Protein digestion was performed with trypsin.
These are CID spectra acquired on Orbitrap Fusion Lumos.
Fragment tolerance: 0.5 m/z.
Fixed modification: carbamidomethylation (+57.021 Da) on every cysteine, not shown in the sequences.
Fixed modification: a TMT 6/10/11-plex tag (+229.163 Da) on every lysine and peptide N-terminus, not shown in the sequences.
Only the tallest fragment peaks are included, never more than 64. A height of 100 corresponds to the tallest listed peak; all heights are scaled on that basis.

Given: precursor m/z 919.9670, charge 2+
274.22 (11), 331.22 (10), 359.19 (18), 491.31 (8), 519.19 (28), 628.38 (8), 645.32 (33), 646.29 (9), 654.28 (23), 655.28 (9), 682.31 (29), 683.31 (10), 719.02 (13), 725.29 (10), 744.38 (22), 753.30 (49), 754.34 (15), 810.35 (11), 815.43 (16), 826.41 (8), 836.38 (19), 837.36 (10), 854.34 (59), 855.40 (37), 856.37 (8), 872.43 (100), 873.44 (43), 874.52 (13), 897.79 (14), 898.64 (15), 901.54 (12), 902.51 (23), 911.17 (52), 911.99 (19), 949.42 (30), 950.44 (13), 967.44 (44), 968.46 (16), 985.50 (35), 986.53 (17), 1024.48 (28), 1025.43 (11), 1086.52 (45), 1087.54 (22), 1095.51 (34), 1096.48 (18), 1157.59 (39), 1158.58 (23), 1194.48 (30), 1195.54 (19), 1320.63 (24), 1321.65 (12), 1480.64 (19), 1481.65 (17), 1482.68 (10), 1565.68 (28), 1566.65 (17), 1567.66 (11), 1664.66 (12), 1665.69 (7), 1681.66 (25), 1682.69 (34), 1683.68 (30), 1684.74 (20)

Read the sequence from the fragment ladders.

The 2+ precursor ion, m/z 919.9670, has neutral mass 1837.919 Da.

Reading the y ions from the C-terminus, with water plus a proton (19.018) as the start:
y2 274.22: +255.20 = a mass that would fit R + V
y? 645.32: +371.10 = a gap, not read here
y? 744.38: +99.06 = V
y? 815.43: +71.05 = A
y? 872.43: +57.00 = G
y? 985.50: +113.07 = L/I
y? 1086.52: +101.02 = T
y? 1157.59: +71.07 = A
y? 1320.63: +163.04 = Y
y? 1480.64: +160.01 = C(+57.02)
Going from the last y ion to the whole peptide (MH+): 358.29 = E with the terminal +229.16

b series (read from the N-terminus; start 1.007, a proton):
b1 359.19: +358.18 = E with the terminal +229.16
b2 519.19: +160.00 = C(+57.02)
b3 682.31: +163.12 = Y
b4 753.30: +70.99 = A
b5 854.34: +101.04 = T
b6 967.44: +113.10 = L/I
b7 1024.48: +57.04 = G
b8 1095.51: +71.03 = A
b9 1194.48: +98.97 = V
b? 1565.68: +371.20 = a gap, not read here
b? 1664.66: +98.98 = V
From the end of the b ladder to the whole peptide (MH+, less water): 156.26 = R

Partial sequence: ECYATLGAV[371.20]VR. L is written for L/I.

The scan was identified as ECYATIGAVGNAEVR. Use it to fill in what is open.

The gap of 371.20 is GNAE, calculated 371.144.
The whole peptide comes to 1837.920 Da, against 1837.919 measured.

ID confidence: high
Fragment matches:
* 274.22 = y2
* 645.32 = y6
* 744.38 = y7
* 815.43 = y8
* 872.43 = y9
* 985.50 = y10
* 1086.52 = y11
* 1157.59 = y12
* 1320.63 = y13
* 1480.64 = y14
* 359.19 = b1
* 519.19 = b2
* 682.31 = b3
* 753.30 = b4
* 854.34 = b5
* 967.44 = b6
* 1024.48 = b7
* 1095.51 = b8
* 1194.48 = b9
* 1565.68 = b13
* 1664.66 = b14
* 836.38 = b5-18
* 949.42 = b6-18
* 331.22 = a1
* 491.31 = a2
* 654.28 = a3
* 725.29 = a4
* 826.41 = a5
* 911.17 = precursor-18^2+
* 646.29 = y6 iso1
* 683.31 = b3 iso1
* 754.34 = b4 iso1
* 837.36 = b5-18 iso1
* 855.40 = b5 iso1
* 873.44 = y9 iso1
* 950.44 = b6-18 iso1
* 986.53 = y10 iso1
* 1025.43 = b7 iso1
* 1087.54 = y11 iso1
* 1096.48 = b8 iso1
* 1158.58 = y12 iso1
* 1195.54 = b9 iso1
* 1321.65 = y13 iso1
* 1481.65 = y14 iso1
* 1566.65 = b13 iso1
* 1665.69 = b14 iso1